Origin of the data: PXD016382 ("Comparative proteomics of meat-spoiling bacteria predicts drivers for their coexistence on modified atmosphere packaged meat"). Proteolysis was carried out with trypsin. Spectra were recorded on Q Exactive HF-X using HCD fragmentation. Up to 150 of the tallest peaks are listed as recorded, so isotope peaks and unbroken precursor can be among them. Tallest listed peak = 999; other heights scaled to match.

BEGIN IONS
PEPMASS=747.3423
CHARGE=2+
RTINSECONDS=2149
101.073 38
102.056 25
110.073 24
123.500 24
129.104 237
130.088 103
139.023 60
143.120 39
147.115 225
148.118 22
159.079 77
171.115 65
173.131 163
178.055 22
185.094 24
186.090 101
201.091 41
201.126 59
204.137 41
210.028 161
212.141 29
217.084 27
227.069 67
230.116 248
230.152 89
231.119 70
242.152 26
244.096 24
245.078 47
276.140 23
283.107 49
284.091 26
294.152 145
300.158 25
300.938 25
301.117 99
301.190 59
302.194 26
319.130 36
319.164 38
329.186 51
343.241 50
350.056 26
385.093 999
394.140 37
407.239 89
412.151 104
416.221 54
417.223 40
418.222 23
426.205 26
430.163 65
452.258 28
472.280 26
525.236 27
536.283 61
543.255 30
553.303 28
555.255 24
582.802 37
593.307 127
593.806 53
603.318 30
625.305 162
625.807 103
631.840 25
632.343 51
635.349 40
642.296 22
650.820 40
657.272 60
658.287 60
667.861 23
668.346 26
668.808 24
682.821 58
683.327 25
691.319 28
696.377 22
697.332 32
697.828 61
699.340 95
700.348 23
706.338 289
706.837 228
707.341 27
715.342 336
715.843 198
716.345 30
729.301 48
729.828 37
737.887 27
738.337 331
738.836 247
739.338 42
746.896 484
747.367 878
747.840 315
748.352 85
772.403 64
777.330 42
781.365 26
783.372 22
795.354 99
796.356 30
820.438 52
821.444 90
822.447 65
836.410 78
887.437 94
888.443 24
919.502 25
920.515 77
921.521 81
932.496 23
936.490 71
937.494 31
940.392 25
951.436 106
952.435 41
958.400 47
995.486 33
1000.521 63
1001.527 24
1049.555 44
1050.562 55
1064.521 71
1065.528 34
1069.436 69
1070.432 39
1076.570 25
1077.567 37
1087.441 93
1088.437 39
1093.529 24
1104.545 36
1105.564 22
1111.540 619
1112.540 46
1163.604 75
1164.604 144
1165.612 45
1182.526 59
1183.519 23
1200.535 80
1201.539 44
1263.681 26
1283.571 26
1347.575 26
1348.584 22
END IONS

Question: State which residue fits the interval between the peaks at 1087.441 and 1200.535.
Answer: Gap: 113.094 | Match: leucine or isoleucine (L/I) | Residue mass: 113.084

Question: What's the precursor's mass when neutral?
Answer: By the relation M = (m/z − 1.00728) × 2, M is 1492.670 Da.

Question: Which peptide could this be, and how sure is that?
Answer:
1. EDGQLDHYELM[Oxidation]K, probability 99%

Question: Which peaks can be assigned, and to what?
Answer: 715.34 = precursor-CH4SO^2+ | 738.34 = precursor-H2O^2+ | 738.84 = precursor-H2O^2+ 13C | 129.10 = y1-H2O | 147.12 = y1 | 715.84 = precursor-CH4SO^2+ 13C | 625.31 = y10^2+ | 294.15 = y2 | 593.31 = y10-CH4SO^2+ | 951.44 = y7 | 412.15 = b4-H2O | 130.09 = y1-NH3 | 625.81 = y10^2+ 13C | 301.12 = int DGQ | 699.34 = y5 | 887.44 = y7-CH4SO | 1087.44 = b9 | 407.24 = y3 | 230.15 = y2-CH4SO | 1200.54 = b10 | 836.41 = y6 | 1064.52 = y8 | 1069.44 = b9-H2O | 227.07 = b2-H2O | 430.16 = b4 | 1000.52 = y8-CH4SO | 536.28 = y4 | 1182.53 = b10-H2O | 682.82 = y11^2+ | 593.81 = y10-CH4SO^2+ 13C | 343.24 = y3-CH4SO | 245.08 = b2 | 958.40 = b8 | 1201.54 = b10 13C | 739.34 = precursor-H2O^2+ 13C2 | 777.33 = b7-H2O | 952.44 = y7 13C | 650.82 = y11-CH4SO^2+ | 635.35 = y5-CH4SO | 1070.43 = b9-H2O 13C | 1088.44 = b9 13C | 101.07 = immonium Q | 1065.53 = y8 13C | 716.35 = precursor-CH4SO^2+ 13C2 | 543.26 = b5 | 525.24 = b5-H2O | 217.08 = a2 | 1283.57 = b11-CH4SO | 284.09 = b3-H2O | 1347.58 = b11 | 472.28 = y4-CH4SO | 683.33 = y11^2+ 13C | 940.39 = b8-H2O | 102.06 = a1 | 110.07 = immonium H | 888.44 = y7-CH4SO 13C | 1001.53 = y8-CH4SO 13C | 276.14 = y2-H2O | 1183.52 = b10-H2O 13C | 700.35 = y5 13C | 148.12 = y1 13C | 1348.58 = b11 13C
Apparently also in the isolation window: TGAVNEVTFRPGDK (2+), giving 159.08 = b2 | 230.12 = b3 | 319.16 = y3 | 329.19 = b4 | 416.22 = y4 | 820.44 = y7